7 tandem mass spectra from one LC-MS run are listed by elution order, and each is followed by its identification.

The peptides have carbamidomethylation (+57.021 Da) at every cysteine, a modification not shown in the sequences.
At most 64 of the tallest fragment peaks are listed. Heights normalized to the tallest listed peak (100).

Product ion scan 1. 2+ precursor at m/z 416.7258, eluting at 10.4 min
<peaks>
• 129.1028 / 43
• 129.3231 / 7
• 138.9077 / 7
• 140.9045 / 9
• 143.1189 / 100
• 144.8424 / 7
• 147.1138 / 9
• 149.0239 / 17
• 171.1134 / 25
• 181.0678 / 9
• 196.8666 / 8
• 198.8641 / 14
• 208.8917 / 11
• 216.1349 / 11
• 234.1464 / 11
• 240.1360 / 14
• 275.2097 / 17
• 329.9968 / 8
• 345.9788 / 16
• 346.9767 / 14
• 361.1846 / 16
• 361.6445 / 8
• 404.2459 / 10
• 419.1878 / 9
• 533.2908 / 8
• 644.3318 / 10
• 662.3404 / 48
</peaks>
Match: AVEEEKK
Match confidence: secure
Monoisotopic mass: 831.4338 Da
Mass error: +3.9 ppm
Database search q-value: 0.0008
Peak identities: {"147.1138": "y1", "275.2097": "y2", "533.2908": "y4", "662.3404": "y5", "171.1134": "b2", "129.1028": "y1-18", "644.3318": "y5-18", "143.1189": "a2"}

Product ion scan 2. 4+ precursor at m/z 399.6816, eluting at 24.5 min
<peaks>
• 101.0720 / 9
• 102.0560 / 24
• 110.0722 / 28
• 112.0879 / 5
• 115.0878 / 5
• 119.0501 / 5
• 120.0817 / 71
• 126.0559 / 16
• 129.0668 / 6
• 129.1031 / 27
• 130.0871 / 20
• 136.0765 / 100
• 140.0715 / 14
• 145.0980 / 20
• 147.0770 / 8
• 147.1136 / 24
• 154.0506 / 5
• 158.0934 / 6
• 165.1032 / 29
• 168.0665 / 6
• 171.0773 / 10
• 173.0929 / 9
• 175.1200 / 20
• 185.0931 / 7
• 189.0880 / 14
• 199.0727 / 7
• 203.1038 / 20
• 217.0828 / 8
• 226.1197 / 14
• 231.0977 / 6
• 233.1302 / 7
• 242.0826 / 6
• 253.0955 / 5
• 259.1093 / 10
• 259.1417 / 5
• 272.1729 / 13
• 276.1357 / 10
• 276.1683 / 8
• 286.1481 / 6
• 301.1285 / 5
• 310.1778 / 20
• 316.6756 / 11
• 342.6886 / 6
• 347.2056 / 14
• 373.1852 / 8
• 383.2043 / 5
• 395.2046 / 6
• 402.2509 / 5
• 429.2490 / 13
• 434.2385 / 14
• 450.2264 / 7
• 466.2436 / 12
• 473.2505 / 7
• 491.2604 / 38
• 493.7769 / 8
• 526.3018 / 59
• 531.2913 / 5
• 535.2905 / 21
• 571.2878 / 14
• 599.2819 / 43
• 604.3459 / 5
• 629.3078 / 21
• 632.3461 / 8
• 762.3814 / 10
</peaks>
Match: TESSEYHHDSLYK
Match confidence: probable
Monoisotopic mass: 1594.6900 Da
Mass error: +4.6 ppm
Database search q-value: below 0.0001
Peak identities: {"147.1136": "y1", "310.1778": "y2", "762.3814": "y6", "450.2264": "y7^2", "231.0977": "b2", "129.1031": "y1-18", "130.0871": "y1-17", "147.0770": "y2-17^2", "373.1852": "y6-17^2", "203.1038": "a2", "102.0560": "E immonium", "110.0722": "H immonium", "136.0765": "Y immonium"}

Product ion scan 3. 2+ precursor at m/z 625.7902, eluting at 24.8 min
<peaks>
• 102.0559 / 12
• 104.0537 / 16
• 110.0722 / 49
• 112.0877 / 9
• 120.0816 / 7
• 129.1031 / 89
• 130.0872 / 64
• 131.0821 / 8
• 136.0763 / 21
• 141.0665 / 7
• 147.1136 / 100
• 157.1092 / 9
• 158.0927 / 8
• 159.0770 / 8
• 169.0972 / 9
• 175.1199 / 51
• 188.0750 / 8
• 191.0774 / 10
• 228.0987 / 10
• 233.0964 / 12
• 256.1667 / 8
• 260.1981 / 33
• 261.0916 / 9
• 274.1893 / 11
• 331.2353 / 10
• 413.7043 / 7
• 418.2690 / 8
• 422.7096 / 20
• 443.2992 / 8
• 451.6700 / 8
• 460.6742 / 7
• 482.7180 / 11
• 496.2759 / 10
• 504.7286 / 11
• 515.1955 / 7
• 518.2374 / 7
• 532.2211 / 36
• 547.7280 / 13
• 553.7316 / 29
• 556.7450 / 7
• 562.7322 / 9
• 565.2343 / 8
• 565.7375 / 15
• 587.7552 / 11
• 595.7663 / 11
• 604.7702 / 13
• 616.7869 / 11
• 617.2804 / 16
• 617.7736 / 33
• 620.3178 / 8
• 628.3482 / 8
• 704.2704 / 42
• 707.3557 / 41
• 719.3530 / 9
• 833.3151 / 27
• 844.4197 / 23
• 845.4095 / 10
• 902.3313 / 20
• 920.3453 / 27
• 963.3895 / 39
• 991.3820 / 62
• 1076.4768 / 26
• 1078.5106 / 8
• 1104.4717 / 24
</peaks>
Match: RMEDGDESALK
Match confidence: secure
Monoisotopic mass: 1249.5609 Da
Mass error: +4.0 ppm
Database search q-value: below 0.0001
Peak identities: {"147.1136": "y1", "260.1981": "y2", "331.2353": "y3", "418.2690": "y4", "532.2211": "b4", "704.2704": "b6", "833.3151": "b7", "920.3453": "b8", "460.6742": "b8^2", "991.3820": "b9", "1104.4717": "b10", "129.1031": "y1-18", "130.0872": "y1-17", "515.1955": "b4-17", "902.3313": "b8-18", "451.6700": "b8-18^2", "963.3895": "a9", "1076.4768": "a10", "616.7869": "prec-18^2", "617.2804": "prec-17^2", "131.0821": "int(SA-28)", "141.0665": "int(SA-18)", "159.0770": "int(SA)", "233.0964": "int(ME-28)", "261.0916": "int(ME)", "102.0559": "E immonium", "104.0537": "M immonium", "112.0877": "R-17 immonium"}

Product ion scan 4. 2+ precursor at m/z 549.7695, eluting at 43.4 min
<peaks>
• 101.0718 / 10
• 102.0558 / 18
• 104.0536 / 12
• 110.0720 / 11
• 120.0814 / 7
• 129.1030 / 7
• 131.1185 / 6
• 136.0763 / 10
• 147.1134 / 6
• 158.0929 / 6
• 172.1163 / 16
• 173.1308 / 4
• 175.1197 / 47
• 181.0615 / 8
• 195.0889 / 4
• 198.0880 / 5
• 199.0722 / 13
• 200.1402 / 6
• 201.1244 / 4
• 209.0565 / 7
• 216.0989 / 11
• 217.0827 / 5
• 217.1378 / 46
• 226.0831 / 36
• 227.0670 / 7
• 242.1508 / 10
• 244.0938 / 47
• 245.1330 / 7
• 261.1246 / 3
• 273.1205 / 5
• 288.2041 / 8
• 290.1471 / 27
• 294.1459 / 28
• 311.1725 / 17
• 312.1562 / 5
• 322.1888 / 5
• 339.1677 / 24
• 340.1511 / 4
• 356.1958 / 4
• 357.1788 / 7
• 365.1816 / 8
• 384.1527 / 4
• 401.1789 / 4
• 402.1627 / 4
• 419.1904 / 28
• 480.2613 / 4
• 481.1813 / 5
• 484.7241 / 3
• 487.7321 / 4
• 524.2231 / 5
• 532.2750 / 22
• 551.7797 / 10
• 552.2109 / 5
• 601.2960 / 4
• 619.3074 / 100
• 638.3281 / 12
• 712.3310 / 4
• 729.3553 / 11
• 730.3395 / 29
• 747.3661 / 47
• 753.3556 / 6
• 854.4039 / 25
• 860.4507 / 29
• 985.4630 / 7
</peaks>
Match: MITDSAAYAR
Match confidence: secure
Monoisotopic mass: 1097.5175 Da
Mass error: +6.3 ppm
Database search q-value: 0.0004
Peak identities: {"175.1197": "y1", "480.2613": "y4", "638.3281": "y6", "753.3556": "y7", "854.4039": "y8", "245.1330": "b2", "158.0929": "y1-17", "419.1904": "y8-17^2", "217.1378": "a2", "104.0536": "M immonium", "136.0763": "Y immonium"}

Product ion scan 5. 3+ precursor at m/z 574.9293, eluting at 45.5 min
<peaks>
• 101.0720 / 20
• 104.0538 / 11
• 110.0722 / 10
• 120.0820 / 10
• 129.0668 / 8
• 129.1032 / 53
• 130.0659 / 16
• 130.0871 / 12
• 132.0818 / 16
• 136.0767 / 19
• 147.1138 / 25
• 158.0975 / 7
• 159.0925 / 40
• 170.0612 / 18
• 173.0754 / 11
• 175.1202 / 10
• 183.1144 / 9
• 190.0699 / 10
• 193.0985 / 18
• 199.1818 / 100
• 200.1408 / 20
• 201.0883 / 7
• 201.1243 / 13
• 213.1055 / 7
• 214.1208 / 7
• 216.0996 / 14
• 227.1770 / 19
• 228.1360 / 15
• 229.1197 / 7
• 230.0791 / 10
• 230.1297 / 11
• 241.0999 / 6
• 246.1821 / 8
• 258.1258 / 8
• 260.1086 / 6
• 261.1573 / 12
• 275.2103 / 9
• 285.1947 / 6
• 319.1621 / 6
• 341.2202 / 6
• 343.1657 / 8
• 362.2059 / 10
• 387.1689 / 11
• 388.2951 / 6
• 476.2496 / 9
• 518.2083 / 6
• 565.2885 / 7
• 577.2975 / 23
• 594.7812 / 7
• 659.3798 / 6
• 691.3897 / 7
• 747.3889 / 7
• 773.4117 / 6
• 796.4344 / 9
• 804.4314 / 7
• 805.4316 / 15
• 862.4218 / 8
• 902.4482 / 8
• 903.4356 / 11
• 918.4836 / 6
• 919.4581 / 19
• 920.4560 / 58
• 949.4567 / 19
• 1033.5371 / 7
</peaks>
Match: WAEMQQSDDEDLKK
Match confidence: secure
Monoisotopic mass: 1721.7567 Da
Mass error: +5.5 ppm
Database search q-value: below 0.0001
Peak identities: {"147.1138": "y1", "275.2103": "y2", "388.2951": "y3", "747.3889": "y6", "862.4218": "y7", "949.4567": "y8", "258.1258": "b2", "387.1689": "b3", "518.2083": "b4", "129.1032": "y1-18", "130.0871": "y1-17", "594.7812": "y10-17^2", "230.1297": "a2", "101.0720": "Q immonium", "104.0538": "M immonium", "159.0925": "W immonium"}

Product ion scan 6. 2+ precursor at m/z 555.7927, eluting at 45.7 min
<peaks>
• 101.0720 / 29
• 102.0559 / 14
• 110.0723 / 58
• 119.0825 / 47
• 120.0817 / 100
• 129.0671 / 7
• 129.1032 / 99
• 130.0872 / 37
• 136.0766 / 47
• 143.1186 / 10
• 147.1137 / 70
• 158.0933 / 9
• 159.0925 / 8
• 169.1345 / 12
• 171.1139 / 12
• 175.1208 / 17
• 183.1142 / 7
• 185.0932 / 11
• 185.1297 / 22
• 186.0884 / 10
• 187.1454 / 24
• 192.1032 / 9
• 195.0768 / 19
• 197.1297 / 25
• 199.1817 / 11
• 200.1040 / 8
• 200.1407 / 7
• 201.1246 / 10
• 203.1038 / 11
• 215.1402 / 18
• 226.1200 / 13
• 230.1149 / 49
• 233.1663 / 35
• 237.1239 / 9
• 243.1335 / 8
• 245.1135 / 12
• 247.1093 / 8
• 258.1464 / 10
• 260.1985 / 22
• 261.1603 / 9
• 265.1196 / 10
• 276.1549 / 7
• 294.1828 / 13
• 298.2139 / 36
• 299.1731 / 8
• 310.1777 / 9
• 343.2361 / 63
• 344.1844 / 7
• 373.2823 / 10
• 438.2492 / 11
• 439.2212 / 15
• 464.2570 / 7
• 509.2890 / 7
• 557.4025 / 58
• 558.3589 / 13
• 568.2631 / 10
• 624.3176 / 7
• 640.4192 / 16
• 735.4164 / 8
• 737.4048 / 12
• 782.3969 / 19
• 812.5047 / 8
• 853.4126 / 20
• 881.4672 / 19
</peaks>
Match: TQVTIEYEK
Match confidence: secure
Monoisotopic mass: 1109.5605 Da
Mass error: +9.3 ppm
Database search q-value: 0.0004
Peak identities: {"147.1137": "y1", "276.1549": "y2", "439.2212": "y3", "568.2631": "y4", "782.3969": "y6", "881.4672": "y7", "230.1149": "b2", "129.1032": "y1-18", "130.0872": "y1-17", "258.1464": "y2-18", "344.1844": "int(TIE)", "101.0720": "Q immonium", "102.0559": "E immonium", "136.0766": "Y immonium"}

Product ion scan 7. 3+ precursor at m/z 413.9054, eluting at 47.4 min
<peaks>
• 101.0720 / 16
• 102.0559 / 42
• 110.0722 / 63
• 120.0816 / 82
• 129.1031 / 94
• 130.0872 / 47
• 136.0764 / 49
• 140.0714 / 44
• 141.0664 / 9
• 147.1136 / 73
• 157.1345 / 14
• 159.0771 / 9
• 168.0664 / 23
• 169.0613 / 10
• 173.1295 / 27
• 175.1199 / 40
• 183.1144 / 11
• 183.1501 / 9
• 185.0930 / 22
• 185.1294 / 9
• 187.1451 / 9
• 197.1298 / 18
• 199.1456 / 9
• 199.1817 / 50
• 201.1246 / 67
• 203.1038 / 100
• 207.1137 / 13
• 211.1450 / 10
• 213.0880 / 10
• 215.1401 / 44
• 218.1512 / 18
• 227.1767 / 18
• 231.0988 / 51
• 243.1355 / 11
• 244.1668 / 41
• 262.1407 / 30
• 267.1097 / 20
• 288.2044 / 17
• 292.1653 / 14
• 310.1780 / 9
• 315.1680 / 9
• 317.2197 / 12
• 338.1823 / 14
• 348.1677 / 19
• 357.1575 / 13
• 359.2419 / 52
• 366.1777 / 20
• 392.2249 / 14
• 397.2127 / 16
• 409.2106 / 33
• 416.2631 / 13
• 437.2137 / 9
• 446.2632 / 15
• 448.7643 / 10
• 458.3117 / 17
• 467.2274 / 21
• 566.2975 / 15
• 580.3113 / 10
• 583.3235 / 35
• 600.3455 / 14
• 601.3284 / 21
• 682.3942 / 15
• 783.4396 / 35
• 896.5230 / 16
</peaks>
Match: TEILTVHEVAK
Match confidence: secure
Monoisotopic mass: 1238.6871 Da
Mass error: +5.9 ppm
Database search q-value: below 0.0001
Peak identities: {"147.1136": "y1", "218.1512": "y2", "317.2197": "y3", "446.2632": "y4", "583.3235": "y5", "292.1653": "y5^2", "682.3942": "y6", "783.4396": "y7", "392.2249": "y7^2", "896.5230": "y8", "448.7643": "y8^2", "231.0988": "b2", "129.1031": "y1-18", "130.0872": "y1-17", "201.1246": "y2-17", "566.2975": "y5-17", "213.0880": "b2-18", "203.1038": "a2", "338.1823": "int(TVH)", "348.1677": "int(VHE-18)", "366.1777": "int(VHE)", "437.2137": "int(HEVA)", "467.2274": "int(TVHE)", "102.0559": "E immonium", "110.0722": "H immonium"}

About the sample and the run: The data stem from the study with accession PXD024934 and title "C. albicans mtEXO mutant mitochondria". The sample was obtained from Candida albicans. Recorded for this sample: material: isolated mitochondria; extract: FASP trypsin digest. The digesting enzyme was trypsin. Tandem mass spectra were obtained on LTQ Orbitrap Elite by means of HCD fragmentation.